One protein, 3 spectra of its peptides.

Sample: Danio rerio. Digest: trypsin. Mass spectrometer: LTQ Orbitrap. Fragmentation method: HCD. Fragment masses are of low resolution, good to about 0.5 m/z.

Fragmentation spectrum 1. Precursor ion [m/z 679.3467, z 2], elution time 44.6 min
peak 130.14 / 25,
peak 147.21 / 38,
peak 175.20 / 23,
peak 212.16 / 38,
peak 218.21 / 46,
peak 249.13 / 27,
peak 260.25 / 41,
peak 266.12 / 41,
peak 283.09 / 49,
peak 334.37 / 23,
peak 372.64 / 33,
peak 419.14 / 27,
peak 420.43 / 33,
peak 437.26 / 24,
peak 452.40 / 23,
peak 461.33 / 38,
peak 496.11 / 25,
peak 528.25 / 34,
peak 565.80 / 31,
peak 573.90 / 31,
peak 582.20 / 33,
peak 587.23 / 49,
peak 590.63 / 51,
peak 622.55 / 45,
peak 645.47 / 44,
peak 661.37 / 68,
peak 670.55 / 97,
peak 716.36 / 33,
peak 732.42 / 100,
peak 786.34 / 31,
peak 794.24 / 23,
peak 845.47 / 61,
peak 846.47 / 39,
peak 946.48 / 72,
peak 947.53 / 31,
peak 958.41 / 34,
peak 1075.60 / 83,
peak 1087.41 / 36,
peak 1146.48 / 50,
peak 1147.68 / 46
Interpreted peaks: {"y1 +R": 175.20, "y5": 645.47, "y6 +S": 732.42, "y7 +I": 845.47, "y8 +T": 946.48, "y9 +E": 1075.60, "y10 +A": 1146.48, "y10^2": 573.90, "y11^2 +P": 622.55, "b2 +NP": 212.16, "b3 +A": 283.09, "b3-NH3": 266.12, "b5-NH3": 496.11, "prec-H2O^2": 670.55, "y7 iso1": 846.47, "y8 iso1": 947.53}
Candidate sequences:
1. NPAETISHVAYR, 98%

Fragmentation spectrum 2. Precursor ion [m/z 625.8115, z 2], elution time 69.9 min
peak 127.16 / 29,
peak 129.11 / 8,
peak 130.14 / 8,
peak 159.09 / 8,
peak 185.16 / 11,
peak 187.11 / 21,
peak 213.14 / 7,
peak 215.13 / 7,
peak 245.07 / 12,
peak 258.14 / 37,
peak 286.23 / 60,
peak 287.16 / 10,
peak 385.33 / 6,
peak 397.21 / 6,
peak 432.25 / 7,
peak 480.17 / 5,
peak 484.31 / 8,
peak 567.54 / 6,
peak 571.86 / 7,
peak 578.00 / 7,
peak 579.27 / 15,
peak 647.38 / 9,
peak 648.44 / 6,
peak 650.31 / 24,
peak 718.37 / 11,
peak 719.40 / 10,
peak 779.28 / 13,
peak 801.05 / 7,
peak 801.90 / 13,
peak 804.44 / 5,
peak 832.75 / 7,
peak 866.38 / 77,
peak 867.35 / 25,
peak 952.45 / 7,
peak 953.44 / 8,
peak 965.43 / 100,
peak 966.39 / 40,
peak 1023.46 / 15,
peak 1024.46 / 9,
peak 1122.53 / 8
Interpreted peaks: {"y3 +QER": 432.25, "y4 +F": 579.27, "y5 +A": 650.31, "y6 +E": 779.28, "y7 +S": 866.38, "y8 +V": 965.43, "b2 +VW": 286.23, "b3 +V": 385.33, "a2": 258.14, "imm(W)": 159.09, "y7 iso1": 867.35, "y8 iso1": 966.39}
Candidate sequences:
1. VWVSEAFQER, 99%

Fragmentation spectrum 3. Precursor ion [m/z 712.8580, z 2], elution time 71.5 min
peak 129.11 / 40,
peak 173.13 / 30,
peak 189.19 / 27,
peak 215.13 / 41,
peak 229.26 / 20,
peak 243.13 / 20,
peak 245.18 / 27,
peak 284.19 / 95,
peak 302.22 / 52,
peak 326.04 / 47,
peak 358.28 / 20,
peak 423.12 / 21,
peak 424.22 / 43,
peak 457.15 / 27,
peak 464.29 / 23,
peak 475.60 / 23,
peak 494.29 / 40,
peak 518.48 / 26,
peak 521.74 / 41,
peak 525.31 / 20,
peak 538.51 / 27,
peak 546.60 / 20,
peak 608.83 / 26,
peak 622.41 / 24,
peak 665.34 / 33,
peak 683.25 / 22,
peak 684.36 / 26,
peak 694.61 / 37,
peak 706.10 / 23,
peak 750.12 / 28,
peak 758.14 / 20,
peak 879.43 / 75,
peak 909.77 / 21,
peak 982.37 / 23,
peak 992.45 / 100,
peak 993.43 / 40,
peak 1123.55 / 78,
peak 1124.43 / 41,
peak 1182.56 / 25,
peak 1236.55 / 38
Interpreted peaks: {"y3 +FEK": 423.12, "y4 +A": 494.29, "y5 +Q": 622.41, "y7 +EQ": 879.43, "y8 +L": 992.45, "y9 +M": 1123.55, "y10 +L": 1236.55, "b2 +ST": 189.19, "b3 +L": 302.22, "y1-H2O": 129.11, "b3-H2O": 284.19, "y8 iso1": 993.43, "y9 iso1": 1124.43}
Candidate sequences:
1. STLMLEQQAFEK, 99%

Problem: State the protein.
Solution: Transformation/transcription domain-associated protein (trrap, A0A0R4ITC5).